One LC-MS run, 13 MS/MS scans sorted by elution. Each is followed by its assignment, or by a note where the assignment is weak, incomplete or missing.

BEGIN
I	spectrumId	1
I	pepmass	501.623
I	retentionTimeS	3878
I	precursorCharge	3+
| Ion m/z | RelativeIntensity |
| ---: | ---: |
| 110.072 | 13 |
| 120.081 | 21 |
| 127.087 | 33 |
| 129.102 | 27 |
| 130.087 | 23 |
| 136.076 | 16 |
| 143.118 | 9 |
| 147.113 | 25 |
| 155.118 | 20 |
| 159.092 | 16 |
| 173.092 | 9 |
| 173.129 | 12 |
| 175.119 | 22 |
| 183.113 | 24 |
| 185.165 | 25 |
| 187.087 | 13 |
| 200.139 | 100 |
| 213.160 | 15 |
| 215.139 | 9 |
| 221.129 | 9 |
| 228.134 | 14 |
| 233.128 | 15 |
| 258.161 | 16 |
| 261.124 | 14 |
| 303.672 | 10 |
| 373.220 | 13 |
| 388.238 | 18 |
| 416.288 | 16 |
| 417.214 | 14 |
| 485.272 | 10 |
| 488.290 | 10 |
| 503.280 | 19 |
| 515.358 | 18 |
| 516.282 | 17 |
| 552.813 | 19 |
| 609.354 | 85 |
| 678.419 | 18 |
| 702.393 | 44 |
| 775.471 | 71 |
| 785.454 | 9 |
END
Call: IVITATAESIEQVK at M+1 (about even, 60%)
Assigned peaks: 129.102 (y1-H2O), 130.087 (y1-NH3), 147.113 (y1), 185.165 (a2), 213.160 (b2), 485.272 (y4-H2O), 503.280 (y4)

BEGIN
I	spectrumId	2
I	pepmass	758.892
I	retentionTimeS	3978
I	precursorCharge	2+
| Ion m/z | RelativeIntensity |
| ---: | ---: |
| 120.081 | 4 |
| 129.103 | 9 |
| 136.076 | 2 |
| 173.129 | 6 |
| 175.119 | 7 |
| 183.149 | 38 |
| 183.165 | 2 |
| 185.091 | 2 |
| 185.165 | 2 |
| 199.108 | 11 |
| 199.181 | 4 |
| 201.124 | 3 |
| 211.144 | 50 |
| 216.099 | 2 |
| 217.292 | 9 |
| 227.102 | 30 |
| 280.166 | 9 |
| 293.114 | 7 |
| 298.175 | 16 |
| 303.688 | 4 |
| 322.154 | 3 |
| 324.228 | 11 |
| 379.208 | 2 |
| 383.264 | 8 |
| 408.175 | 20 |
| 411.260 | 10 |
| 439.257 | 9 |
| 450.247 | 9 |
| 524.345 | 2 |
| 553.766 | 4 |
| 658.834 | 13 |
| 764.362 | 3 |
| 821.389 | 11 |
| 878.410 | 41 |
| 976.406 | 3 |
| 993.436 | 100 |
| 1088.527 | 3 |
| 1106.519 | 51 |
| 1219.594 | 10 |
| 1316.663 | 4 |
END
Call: ISPLLN[+0.9840]GGGQEAGFR (almost certain, 99%)
Assigned peaks: 120.081 (immonium F), 173.129 (a2), 175.119 (y1), 183.149 (internal PL-CO), 185.091 (internal SP), 201.124 (b2), 211.144 (internal PL), 280.166 (b3-H2O), 298.175 (b3), 324.228 (internal PLL), 379.208 (y3), 383.264 (a4), 411.260 (b4), 439.257 (internal PLLN[+0.9840]), 450.247 (y4), 524.345 (b5), 553.766 (y11^2), 658.834 (y13^2), 764.362 (y7), 821.389 (y8), 878.410 (y9), 976.406 (y10-NH3), 993.436 (y10), 1106.519 (y11), 1219.594 (y12), 1316.663 (y13)

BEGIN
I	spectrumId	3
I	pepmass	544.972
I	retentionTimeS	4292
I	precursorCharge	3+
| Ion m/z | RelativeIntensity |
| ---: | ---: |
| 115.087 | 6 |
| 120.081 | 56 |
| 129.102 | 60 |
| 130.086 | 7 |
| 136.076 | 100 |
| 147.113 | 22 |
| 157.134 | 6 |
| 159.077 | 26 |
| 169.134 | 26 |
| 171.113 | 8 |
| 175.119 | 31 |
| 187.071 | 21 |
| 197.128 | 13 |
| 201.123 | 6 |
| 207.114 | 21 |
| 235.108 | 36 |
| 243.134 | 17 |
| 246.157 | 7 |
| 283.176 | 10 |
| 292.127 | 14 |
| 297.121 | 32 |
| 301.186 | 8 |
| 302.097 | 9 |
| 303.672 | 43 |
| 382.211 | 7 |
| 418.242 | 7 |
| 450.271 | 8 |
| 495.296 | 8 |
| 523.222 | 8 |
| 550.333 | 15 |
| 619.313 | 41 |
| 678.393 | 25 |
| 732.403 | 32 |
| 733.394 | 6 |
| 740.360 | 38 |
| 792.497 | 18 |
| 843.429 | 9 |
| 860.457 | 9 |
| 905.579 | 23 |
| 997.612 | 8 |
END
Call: LGGPVAIYQLSNTAAR at M+2 (almost certain, 99%)
Assigned peaks: 136.076 (immonium Y), 171.113 (b2), 175.119 (y1), 246.157 (y2), 418.242 (y4), 495.296 (b6), 619.313 (y6), 732.403 (y7), 843.429 (y8-NH3), 860.457 (y8)

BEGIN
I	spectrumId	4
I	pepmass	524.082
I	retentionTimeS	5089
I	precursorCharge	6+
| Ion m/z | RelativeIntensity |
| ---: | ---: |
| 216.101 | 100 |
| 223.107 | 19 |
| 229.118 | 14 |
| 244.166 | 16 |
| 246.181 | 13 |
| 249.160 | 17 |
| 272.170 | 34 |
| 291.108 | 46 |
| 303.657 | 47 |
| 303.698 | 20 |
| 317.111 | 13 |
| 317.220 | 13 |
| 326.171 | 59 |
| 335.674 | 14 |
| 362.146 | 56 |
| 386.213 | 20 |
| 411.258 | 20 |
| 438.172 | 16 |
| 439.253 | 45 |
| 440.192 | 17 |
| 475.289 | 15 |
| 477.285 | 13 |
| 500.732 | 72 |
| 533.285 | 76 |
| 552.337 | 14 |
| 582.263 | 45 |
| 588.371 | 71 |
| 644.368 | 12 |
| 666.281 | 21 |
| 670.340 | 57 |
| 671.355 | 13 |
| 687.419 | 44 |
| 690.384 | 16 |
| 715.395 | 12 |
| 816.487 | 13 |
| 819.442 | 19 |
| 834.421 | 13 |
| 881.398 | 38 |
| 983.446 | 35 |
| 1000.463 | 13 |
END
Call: YSNDLKDFIADNHLDLTYSNEHFNPR at M+1 (highly likely, 90%)
Assigned peaks: 223.107 (a2), 272.170 (y2), 317.111 (internal SND), 335.674 (y5^2), 386.213 (y3), 438.172 (internal ADNH), 500.732 (y8^2), 533.285 (y4), 582.263 (y9^2), 670.340 (y5), 881.398 (b15^2), 983.446 (b8), 1000.463 (y8)

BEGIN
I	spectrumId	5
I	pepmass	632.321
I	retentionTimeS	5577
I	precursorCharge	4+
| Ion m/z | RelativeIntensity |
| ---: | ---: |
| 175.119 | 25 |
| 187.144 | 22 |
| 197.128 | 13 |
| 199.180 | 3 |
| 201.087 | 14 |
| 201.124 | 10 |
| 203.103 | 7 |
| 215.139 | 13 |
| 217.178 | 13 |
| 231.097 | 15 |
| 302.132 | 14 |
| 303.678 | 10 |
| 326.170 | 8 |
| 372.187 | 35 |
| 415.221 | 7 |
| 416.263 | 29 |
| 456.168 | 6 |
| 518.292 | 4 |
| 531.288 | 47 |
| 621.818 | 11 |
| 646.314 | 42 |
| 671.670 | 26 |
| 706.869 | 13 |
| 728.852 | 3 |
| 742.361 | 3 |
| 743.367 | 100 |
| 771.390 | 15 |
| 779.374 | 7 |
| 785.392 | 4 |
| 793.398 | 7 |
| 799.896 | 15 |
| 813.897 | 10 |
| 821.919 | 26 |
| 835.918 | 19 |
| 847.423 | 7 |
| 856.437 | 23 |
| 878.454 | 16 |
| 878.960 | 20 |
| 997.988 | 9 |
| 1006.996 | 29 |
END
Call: unidentified

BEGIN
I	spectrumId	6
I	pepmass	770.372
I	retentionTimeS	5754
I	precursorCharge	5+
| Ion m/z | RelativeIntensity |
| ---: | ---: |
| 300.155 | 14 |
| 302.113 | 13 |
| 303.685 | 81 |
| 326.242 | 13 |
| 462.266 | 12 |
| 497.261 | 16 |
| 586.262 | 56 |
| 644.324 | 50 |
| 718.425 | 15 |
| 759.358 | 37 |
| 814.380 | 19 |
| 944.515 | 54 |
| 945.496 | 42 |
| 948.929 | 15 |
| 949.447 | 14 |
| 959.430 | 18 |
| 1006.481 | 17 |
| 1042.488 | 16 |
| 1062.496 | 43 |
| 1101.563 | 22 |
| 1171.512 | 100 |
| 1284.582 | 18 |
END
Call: VKDYLGQEEISAWDLSGQQHYILPDEADFANHR at M+3 (about even, 55%)
Assigned peaks: 302.113 (internal WD), 497.261 (y4), 586.262 (y10^2), 644.324 (y5), 759.358 (y6), 959.430 (y8), 1062.496 (b9), 1171.512 (y10), 1284.582 (y11)

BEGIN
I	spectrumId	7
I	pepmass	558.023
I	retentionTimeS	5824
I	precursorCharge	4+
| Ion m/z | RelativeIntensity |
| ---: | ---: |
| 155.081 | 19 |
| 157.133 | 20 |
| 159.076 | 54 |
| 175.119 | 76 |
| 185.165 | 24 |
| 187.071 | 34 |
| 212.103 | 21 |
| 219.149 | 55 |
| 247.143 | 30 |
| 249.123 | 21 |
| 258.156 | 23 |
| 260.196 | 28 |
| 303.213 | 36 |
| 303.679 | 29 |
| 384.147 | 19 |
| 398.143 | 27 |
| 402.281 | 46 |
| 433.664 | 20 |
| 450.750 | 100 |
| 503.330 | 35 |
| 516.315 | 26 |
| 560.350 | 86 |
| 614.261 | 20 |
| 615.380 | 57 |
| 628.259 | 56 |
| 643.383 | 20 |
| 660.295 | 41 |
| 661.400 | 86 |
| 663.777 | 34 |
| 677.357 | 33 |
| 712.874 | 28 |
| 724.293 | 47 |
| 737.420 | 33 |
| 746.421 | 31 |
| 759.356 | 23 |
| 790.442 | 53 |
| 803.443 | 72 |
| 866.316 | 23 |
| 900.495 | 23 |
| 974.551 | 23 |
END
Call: GELVDNEALFEALETGTVKR, carrying a calcium ion in place of two protons (+37.947 Da) at an undetermined site (highly likely, 90%)
Assigned peaks: 159.076 (a2), 175.119 (y1), 187.071 (b2), 303.213 (y2), 402.281 (y3), 503.330 (y4), 560.350 (y5), 643.383 (y6-H2O), 661.400 (y6), 790.442 (y7), 866.316 (b8), 974.551 (y9)

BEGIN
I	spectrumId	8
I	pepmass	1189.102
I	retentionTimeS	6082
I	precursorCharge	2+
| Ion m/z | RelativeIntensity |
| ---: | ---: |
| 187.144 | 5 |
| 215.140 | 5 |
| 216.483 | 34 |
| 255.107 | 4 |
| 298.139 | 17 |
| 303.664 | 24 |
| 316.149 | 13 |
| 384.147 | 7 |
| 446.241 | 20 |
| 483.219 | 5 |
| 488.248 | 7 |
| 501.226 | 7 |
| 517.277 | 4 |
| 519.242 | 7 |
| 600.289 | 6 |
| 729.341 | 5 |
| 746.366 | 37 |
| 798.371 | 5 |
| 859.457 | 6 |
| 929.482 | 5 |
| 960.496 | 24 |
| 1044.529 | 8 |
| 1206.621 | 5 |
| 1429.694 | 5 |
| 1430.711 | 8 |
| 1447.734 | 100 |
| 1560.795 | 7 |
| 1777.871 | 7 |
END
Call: VDTVNASELPGSFVTINLDQEK at M+1 (highly likely, 90%)
Assigned peaks: 187.144 (internal TI-CO), 215.140 (internal TI), 298.139 (b3-H2O), 316.149 (b3), 488.248 (internal PGSFV), 501.226 (y4-H2O), 519.242 (y4), 600.289 (b6), 729.341 (y6-NH3), 746.366 (y6), 798.371 (b8-H2O), 859.457 (y7), 960.496 (y8), 1206.621 (y10), 1430.711 (y13-NH3), 1447.734 (y13)

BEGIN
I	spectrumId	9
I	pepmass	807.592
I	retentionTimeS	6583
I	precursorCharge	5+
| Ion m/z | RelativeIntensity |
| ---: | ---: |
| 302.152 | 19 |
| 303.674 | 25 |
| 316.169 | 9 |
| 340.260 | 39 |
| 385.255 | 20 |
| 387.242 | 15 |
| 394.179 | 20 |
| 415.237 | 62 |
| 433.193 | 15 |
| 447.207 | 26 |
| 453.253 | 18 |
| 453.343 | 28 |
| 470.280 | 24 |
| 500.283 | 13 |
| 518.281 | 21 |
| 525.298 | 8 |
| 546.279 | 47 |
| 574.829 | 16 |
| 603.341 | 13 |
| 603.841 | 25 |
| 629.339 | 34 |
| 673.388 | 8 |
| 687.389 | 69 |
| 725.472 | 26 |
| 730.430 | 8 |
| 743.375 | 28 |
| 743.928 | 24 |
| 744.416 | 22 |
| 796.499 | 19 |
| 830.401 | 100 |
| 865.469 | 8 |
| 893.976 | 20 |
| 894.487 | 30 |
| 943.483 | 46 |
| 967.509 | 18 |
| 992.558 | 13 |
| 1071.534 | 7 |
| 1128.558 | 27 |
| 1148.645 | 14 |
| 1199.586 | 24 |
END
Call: RLFPDIHLGVGPAIQDGFYYDTDNEAGQISNEDLPR at M+1 (more likely than not, 75%); or RLFPDIHLGVGPAIQDGFYYDTDN[+0.9840]EAGQISNEDLPR (less likely, 20%)
Either deamidation, or the instrument picked a heavier isotope.
Assigned peaks under the best match: 385.255 (y3), 500.283 (y4), 525.298 (b9^2), 574.829 (b10^2), 603.341 (b11^2), 603.841 (b11^2 13C), 629.339 (b5), 687.389 (b13^2), 743.375 (y6), 743.928 (b14^2), 830.401 (y7), 865.469 (b16^2), 893.976 (b17^2), 943.483 (y8), 967.509 (b18^2), 992.558 (b8), 1071.534 (y9), 1128.558 (y10), 1148.645 (b10), 1199.586 (y11)

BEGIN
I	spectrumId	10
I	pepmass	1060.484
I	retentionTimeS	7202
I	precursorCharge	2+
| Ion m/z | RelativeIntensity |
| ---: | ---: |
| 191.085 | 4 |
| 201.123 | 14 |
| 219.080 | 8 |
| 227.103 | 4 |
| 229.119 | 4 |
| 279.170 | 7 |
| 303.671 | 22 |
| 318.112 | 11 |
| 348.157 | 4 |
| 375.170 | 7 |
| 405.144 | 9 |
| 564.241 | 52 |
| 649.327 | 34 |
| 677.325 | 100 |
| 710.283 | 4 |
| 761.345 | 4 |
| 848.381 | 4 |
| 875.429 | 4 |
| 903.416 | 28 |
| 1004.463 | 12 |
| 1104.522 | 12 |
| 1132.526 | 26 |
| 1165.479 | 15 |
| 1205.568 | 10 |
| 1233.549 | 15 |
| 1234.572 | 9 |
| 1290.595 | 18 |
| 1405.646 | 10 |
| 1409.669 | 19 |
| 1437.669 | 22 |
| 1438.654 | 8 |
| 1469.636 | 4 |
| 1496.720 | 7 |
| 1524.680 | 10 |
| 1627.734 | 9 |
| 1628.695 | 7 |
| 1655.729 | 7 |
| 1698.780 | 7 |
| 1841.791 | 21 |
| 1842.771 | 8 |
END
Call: RDYELPETQTGFSMADLF (almost certain, 99%)
Assigned peaks: 191.085 (internal SM-CO), 201.123 (internal DL-CO), 219.080 (internal SM), 227.103 (internal PE), 229.119 (internal DL), 279.170 (y2), 318.112 (internal MAD), 405.144 (internal SMAD), 564.241 (b4), 649.327 (a5), 677.325 (b5), 875.429 (a7), 903.416 (b7), 1004.463 (b8), 1132.526 (b9), 1290.595 (b11), 1409.669 (a12), 1437.669 (b12), 1524.680 (b13), 1627.734 (a14), 1655.729 (b14), 1841.791 (b16)

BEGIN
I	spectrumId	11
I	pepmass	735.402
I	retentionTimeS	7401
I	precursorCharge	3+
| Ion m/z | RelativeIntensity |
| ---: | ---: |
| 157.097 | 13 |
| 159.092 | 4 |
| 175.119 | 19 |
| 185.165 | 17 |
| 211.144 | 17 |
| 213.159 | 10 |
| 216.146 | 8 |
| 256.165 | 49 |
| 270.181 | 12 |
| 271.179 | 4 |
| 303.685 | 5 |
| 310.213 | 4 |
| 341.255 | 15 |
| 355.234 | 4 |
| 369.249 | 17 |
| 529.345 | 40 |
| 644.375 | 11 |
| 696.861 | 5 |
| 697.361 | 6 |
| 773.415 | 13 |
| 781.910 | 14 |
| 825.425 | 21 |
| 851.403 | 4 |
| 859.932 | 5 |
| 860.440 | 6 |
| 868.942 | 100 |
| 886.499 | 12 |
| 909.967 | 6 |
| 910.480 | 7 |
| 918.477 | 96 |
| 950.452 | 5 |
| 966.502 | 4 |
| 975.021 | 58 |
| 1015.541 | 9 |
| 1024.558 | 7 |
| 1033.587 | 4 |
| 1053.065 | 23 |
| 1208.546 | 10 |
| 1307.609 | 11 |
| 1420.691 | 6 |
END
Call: VGVIVSSGIGGLQELEDQIIR with a sodium ion in place of a proton (+21.982 Da) (unlocalised) (highly likely, 90%)
Assigned peaks: 157.097 (b2), 175.119 (y1), 185.165 (internal VI-CO), 213.159 (internal VI), 256.165 (b3), 270.181 (internal GVI), 271.179 (y2-NH3), 341.255 (a4), 355.234 (internal QII), 369.249 (b4), 529.345 (y4), 644.375 (y5), 696.861 (y12^2), 697.361 (y12^2 13C), 773.415 (y6), 781.910 (y14^2), 825.425 (y15^2), 859.932 (y16-H2O^2), 860.440 (y16-H2O^2 13C), 868.942 (y16^2), 886.499 (y7), 909.967 (y17-NH3^2), 918.477 (y17^2), 966.502 (y18-NH3^2), 975.021 (y18^2), 1015.541 (y19-H2O^2), 1024.558 (y19^2), 1053.065 (y20^2)

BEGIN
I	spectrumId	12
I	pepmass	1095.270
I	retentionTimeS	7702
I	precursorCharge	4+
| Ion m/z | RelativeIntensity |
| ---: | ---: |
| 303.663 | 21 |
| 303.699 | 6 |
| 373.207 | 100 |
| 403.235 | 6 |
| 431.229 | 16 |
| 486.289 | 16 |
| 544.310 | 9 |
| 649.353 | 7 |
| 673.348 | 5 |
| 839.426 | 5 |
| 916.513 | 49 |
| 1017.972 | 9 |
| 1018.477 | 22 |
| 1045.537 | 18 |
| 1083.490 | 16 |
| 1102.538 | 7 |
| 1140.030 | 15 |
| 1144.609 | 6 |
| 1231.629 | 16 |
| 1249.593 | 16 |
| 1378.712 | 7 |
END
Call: LGHGIGMGLHEFPSIMAGNDMLLEEGMC[+57.0215]FSVEPGIYIPEK at M+2 (about even, 45%); or LGHGIGMGLHEFPSIMAGNDMILEEGMC[+57.0215]FSVEPGIYIPEK at M+2 (about even, 45%)
The sequence fits with Ile and with Leu.
Assigned peaks under the best match: 373.207 (y3), 431.229 (internal PGIY), 486.289 (y4), 544.310 (internal PGIYI), 649.353 (y5), 839.426 (b16^2), 916.513 (y8), 1017.972 (b20^2), 1018.477 (b20^2 13C), 1045.537 (y9), 1083.490 (b21^2), 1102.538 (b11), 1140.030 (b22^2), 1144.609 (y10), 1231.629 (y11), 1249.593 (b12), 1378.712 (y12)

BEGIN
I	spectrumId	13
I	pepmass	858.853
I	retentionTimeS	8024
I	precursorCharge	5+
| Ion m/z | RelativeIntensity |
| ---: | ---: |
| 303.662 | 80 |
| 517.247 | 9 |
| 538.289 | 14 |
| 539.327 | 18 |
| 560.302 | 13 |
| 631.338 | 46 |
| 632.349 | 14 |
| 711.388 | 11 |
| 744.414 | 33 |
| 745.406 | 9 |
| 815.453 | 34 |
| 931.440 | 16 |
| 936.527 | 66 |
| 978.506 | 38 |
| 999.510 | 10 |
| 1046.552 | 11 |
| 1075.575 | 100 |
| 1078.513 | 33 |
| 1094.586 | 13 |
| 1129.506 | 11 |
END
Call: SFIKEPDNFLNSLTLVNSLHSFPVLASDQPYAIALDGQK at M+1 (about even, 50%)
Assigned peaks: 538.289 (y10^2), 560.302 (y5), 631.338 (y6), 744.414 (y7), 815.453 (y8), 931.440 (b8), 978.506 (y9), 1075.575 (y10), 1078.513 (b9)

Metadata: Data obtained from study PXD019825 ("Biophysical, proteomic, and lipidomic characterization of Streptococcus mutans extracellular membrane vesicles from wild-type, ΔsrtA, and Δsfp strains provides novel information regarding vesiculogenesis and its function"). This sample is of Streptococcus mutans serotype C origin. The sample: material: cytoplasmic membrane; medium: Terleckyj defined medium; genotype: wild type. The protease used was trypsin. Analysis was carried out on Q Exactive HF.